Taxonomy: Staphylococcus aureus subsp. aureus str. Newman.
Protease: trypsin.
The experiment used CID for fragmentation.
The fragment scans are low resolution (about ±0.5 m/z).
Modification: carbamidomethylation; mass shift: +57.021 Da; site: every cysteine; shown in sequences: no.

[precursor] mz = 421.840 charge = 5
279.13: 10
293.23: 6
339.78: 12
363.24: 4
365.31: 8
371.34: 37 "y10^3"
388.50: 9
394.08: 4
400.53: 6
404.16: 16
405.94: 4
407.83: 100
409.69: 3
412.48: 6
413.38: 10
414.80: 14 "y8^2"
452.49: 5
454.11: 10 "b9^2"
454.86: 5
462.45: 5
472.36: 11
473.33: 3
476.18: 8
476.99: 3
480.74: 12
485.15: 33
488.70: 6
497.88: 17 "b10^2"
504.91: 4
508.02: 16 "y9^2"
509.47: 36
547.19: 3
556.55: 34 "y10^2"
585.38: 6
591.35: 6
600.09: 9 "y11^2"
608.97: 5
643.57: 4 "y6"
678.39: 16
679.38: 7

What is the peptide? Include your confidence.
APIGRPSPMSPWGKPTLGKK
Match probability: 99%

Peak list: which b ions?
b9 and b10.

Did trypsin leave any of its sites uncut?
The missed-cleavage count is 1, with no cut after K19.

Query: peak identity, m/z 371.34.
The m/z 371.34 peak is y10^3, meaning the last 10 residues (PWGKPTLGKK), charge 3+.